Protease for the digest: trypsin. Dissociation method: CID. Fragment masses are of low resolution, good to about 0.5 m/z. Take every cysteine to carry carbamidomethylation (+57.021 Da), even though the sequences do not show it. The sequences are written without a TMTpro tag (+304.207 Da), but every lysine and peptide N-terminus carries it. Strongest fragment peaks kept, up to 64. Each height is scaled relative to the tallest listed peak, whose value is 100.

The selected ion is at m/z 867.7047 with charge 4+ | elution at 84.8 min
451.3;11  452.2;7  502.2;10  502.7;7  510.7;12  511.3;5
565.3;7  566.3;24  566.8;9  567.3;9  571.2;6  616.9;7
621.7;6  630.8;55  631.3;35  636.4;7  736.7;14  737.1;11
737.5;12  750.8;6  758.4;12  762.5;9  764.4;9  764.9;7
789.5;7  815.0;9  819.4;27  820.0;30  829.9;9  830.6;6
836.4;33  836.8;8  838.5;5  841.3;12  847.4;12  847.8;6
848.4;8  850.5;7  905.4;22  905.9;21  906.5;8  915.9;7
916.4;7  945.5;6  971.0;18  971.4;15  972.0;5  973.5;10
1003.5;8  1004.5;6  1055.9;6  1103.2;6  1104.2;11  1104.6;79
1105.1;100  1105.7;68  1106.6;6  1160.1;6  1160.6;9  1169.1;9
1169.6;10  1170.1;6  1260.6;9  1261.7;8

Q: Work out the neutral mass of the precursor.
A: Evaluating 4 × (m/z − 1.00728) gives 3466.790 Da.

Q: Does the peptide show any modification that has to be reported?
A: The answer is no.

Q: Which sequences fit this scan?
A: FLATEHQEPGLMGDGMYNQVRPQIK, probability 99%

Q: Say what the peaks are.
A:
  451.3 y1
  502.2 b6^2
  565.3 b2
  566.3 b7^2
  630.8 b8^2
  636.4 b3
  764.4 b11^2
  789.5 y4
  819.4 y11^2
  829.9 b12^2
  838.5 a5
  905.9 y13^2
  915.9 b14^2
  945.5 y5
  971.0 y14^2
  1003.5 b6
  1004.5 b6 13C
  1055.9 y16^2
  1105.1 y17^2
  1160.1 y18-H2O^2
  1169.6 y18^2
  1260.6 b8
  1261.7 b8 13C

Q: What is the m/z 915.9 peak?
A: That peak, m/z 915.9, is b14^2: the first 14 residues (FLATEHQEPGLMGD), charge 2+.

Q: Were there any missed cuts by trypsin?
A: Zero.

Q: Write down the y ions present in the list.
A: y1, y4, y5, y11, y13, y14, y16, y17 and y18.

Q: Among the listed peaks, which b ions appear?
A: b2, b3, b6, b7, b8, b11, b12 and b14.